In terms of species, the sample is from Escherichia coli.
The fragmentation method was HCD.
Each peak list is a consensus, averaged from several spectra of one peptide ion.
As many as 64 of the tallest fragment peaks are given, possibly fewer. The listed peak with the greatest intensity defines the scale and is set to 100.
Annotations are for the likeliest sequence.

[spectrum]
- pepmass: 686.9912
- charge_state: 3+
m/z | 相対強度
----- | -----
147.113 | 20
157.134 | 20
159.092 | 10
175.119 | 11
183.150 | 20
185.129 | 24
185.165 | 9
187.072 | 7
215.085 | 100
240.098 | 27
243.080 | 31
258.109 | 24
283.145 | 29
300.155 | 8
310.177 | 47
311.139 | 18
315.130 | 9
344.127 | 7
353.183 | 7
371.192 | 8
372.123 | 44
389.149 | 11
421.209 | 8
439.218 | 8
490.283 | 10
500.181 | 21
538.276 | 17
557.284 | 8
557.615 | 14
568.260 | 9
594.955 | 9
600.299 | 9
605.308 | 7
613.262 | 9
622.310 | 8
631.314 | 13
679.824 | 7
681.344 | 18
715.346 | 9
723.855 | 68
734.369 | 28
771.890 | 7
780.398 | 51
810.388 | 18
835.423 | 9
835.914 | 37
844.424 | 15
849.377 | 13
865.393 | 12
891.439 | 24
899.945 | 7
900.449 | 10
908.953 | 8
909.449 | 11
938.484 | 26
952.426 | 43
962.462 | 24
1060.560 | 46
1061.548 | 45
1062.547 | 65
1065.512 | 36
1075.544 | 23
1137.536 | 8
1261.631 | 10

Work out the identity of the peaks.
- y1 +K, 147.11
- y2 +Y, 310.18
- y3 +E, 439.22
- y4 +E, 568.26
- y5 +L, 681.34
- y6 +E, 810.39
- y7 +K, 938.48
- y8 +H, 1075.54
- y8^2, 538.28
- y9 +W, 1261.63
- y9^2, 631.31
- y11^2 +AN, 723.86
- y12^2 +L, 780.40
- y13^2 +Q, 844.42
- y14^2 +E, 908.95
- b2 +C(+39.99)V, 243.08
- b3 +E, 372.12
- b4 +Q, 500.18
- b5 +L, 613.26
- y3-H2O, 421.21
- y9-H2O^2, 622.31
- y10-NH3^2, 679.82
- y11-NH3^2, 715.35
- y12-NH3^2, 771.89
- y13-H2O^2, 835.42
- y13-NH3^2, 835.91
- y14-H2O^2, 899.95
- a2, 215.09
- a3, 344.13
- internal LA-CO, 157.13
- internal LA, 185.13
- internal EQ-H2O, 240.10
- internal EQ, 258.11
- internal EQL-H2O, 353.18
- internal EQL, 371.19
- immonium W, 159.09
- y14-H2O^2 13C, 900.45
- y14^2 13C, 909.45

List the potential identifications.
C(+39.99)VEQLANWHKELEEYK [0.99]

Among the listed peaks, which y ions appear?
y1, y2, y3, y4, y5, y6, y7, y8, y9, y11, y12, y13 and y14.

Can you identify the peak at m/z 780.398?
The peak at m/z 780.398 is the ion y12^2, which here means the last 12 residues (LANWHKELEEYK), charge 2+.

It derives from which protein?
Alpha-galactosidase (melA, P06720), residues 299 to 314.